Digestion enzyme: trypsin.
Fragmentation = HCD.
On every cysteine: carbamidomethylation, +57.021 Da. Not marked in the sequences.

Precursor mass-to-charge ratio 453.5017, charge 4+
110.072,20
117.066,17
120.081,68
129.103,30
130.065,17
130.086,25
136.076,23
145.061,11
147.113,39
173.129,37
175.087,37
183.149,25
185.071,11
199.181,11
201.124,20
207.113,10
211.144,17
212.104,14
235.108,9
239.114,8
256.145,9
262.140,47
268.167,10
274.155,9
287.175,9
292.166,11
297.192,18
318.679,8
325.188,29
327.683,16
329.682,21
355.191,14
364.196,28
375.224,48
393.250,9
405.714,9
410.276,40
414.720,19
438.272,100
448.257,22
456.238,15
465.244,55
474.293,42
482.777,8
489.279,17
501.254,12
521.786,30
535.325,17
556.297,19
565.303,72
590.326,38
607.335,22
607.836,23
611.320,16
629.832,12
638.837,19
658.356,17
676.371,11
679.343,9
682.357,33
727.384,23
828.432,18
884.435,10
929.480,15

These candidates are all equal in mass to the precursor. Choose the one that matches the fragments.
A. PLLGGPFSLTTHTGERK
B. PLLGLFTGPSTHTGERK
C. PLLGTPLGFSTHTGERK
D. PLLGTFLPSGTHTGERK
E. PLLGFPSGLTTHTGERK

A, namely PLLGGPFSLTTHTGERK. b and y ions with a match: 15 for A, 8 for B, 8 for C, 8 for D and 11 for E.

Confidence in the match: 99%
Explained peaks:
mz,ion
147.113,y1 +K
489.279,y4 +GER
590.326,y5 +T
727.384,y6 +H
364.196,y6^2
828.432,y7 +T
414.720,y7^2
929.480,y8 +T
465.244,y8^2
521.786,y9^2 +L
565.303,y10^2 +S
638.837,y11^2 +F
211.144,b2 +PL
438.272,b5 +LGG
535.325,b6 +P
129.103,y1-H2O
130.086,y1-NH3
355.191,y6-H2O^2
405.714,y7-H2O^2
456.238,y8-H2O^2
556.297,y10-H2O^2
629.832,y11-H2O^2
183.149,a2
410.276,a5
173.129,SL-CO internal
201.124,SL internal
207.113,FS-CO internal
212.104,GGP internal
235.108,FS internal
239.114,TH internal
325.188,LGGP internal
110.072,H immonium
120.081,F immonium